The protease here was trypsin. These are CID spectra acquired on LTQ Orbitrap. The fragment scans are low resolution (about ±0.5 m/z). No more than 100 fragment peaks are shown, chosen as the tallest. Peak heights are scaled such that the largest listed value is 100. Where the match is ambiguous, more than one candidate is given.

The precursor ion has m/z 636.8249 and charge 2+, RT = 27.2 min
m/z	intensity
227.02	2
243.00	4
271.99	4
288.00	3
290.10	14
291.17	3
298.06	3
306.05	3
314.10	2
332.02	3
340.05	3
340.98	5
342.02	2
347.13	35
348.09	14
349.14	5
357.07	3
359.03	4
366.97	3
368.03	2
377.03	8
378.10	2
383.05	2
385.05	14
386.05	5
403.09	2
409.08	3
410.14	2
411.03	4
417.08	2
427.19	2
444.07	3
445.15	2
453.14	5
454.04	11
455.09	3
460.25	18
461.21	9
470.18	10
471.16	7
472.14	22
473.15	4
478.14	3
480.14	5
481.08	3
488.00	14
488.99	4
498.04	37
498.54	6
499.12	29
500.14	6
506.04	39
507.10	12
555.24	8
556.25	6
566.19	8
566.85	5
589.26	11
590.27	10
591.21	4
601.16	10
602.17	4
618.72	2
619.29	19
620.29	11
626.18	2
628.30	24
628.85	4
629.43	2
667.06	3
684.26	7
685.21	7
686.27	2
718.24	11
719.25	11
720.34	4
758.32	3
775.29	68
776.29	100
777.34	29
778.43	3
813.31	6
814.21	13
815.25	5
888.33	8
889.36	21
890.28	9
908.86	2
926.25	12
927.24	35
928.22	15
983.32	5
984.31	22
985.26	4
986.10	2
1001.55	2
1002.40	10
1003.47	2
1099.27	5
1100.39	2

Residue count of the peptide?
12 residues in total.

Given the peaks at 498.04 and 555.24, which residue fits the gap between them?
A gap of 57.20 fits glycine (G), residue mass 57.02.

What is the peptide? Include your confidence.
AAELLGEEIGDR (near certain, 99%)

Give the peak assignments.
y2 at 290.10; y3 at 347.13; a4 at 357.07; b4 at 385.05; y4 at 460.25; a5 at 470.18; b5-H2O at 480.14; b5 at 498.04; b6 at 555.24; y5 at 589.26; y11 2+ at 601.16; b7 at 684.26; y6 at 718.24; y7-NH3 at 758.32; y7 at 775.29; b8 at 813.31; y8 at 888.33; b9 at 926.25

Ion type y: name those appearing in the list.
y2, y3, y4, y5, y6, y7, y8 and y11.

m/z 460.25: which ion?
Peak at m/z 460.25, assigned y4: the last 4 residues (IGDR), charge 1+.

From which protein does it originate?
Fumarate hydratase class II (fumC, Q9HQ29, Halobacterium salinarum), residues 115 to 126.